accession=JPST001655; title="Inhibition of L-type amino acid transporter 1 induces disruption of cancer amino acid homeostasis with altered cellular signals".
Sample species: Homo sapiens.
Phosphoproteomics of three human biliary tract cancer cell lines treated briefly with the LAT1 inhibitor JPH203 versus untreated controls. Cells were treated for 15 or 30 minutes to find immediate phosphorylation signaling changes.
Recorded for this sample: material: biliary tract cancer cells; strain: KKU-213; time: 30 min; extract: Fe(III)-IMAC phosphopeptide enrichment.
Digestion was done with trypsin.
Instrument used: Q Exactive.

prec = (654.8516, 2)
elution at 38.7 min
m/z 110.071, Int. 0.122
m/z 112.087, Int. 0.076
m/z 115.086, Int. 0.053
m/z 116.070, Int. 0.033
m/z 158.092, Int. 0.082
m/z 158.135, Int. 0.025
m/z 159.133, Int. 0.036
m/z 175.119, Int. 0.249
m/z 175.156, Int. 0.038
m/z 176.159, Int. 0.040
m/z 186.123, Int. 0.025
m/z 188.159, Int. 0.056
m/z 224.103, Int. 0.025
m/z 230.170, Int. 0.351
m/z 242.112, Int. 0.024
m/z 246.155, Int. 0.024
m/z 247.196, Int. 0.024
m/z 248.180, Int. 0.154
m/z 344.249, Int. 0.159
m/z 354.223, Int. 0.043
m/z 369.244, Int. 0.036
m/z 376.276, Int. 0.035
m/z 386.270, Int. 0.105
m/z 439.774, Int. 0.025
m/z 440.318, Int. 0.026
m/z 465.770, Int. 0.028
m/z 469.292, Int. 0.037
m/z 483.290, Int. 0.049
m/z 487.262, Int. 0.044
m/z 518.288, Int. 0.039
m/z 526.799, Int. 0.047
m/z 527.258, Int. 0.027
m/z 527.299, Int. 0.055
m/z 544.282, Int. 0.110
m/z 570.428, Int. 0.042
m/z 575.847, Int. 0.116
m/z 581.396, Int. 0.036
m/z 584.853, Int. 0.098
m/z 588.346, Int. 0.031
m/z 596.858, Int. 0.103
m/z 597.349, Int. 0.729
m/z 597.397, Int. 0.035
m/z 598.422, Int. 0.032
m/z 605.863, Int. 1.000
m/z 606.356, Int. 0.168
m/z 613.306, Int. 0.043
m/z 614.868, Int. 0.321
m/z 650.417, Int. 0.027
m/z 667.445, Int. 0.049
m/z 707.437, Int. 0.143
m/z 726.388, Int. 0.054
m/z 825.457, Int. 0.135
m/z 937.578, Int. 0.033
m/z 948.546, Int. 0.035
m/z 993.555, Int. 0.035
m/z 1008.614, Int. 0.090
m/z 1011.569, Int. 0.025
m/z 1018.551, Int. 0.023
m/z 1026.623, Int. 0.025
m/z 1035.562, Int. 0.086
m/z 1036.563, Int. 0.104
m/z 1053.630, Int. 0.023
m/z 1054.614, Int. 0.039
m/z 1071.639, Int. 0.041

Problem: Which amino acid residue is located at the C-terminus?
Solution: Arginine, i.e. R.

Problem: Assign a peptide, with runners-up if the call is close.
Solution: [TMT6plex]-RVLS[Phospho]GPGSAR (confident, 99%)

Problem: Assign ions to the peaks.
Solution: 605.863 -> p-H3PO4^2; 230.170 -> intact tag; 175.119 -> y1; 825.457 -> y9-H3PO4; 544.282 -> y6; 386.270 -> b1; 158.092 -> y1-NH3; 112.087 -> immonium R-NH3; 726.388 -> y8-H3PO4; 483.290 -> b8-H3PO4^2; 667.445 -> b4-H3PO4; 487.262 -> y5; 613.306 -> y7-H3PO4; 570.428 -> a3; 581.396 -> b3-NH3; 598.422 -> b3; 527.258 -> y6-NH3; 439.774 -> b7-H3PO4^2; 224.103 -> internal PGS-H2O; 246.155 -> y2; 242.112 -> internal PGS

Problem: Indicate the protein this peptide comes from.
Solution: Caspase recruitment domain-containing protein 10 (CARD10, Q9BWT7), residues 635 to 644.

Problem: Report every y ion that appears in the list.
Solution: y1, y2, y5 and y6.

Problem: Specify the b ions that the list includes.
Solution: b1 and b3.

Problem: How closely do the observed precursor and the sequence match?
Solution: Calculation gives m/z 654.8530, hence an error of -2.1 ppm.